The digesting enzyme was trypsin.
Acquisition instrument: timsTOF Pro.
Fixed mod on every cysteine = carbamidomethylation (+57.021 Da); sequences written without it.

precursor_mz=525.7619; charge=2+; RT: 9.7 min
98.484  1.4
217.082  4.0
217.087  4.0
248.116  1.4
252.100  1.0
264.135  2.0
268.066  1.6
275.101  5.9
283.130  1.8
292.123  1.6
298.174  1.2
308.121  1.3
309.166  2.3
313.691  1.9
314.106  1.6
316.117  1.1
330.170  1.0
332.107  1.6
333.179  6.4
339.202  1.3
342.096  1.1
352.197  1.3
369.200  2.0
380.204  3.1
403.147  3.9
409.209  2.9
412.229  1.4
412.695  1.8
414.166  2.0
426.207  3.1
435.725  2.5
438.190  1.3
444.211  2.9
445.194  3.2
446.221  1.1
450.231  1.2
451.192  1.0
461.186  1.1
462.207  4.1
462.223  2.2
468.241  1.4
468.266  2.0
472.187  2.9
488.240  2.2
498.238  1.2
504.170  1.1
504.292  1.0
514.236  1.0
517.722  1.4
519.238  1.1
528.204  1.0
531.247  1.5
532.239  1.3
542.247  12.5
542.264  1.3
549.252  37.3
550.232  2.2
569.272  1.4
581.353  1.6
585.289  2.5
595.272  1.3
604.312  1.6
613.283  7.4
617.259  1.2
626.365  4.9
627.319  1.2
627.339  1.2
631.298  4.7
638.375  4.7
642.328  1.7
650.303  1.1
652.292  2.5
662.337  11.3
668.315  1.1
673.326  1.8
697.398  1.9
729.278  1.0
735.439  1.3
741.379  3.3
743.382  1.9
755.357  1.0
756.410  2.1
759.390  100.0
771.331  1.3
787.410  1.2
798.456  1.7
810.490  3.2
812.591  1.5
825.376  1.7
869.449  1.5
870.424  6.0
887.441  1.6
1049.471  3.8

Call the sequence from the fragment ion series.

The precursor, m/z 525.7619 with charge state 2+, has neutral mass 1049.509 Da.

y series, C-terminal end first, starting from the mass of water plus a proton (19.018):
y? 333.179: +314.161 = tentatively K + W, order unknown
y? 462.223: +129.044 = E
y? 549.252: +87.029 = S
y? 662.337: +113.085 = L/I
y? 759.390: +97.053 = P
y? 887.441: +128.051 = Q
Difference between MH+ and the last y ion: 163.08 = Y

What the steps support is YQPLSE<314.161>; they leave the rest open. Read L as L or I.

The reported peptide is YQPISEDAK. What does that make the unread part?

DAK accounts for the 314.161 gap (calc. 314.159).
Calculated mass 1049.503 Da; observed 1049.509 Da.

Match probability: 99%
Peak annotations: internal-SE = 217.082, a2 = 264.135, b2-NH3 = 275.101, internal-EDA = 316.117, internal-SED = 332.107, y3 = 333.179, internal-QPI = 339.202, y7++ = 380.204, internal-SEDA = 403.147, y4-H2O = 444.211, y4-NH3 = 445.194, y4 = 462.223, y5-H2O = 531.247, internal-PISED = 542.247, y5 = 549.252, internal-PISEDA = 613.283, y6 = 662.337, y7-H2O = 741.379, y7 = 759.390, y8-H2O = 869.449, y8-NH3 = 870.424, y8 = 887.441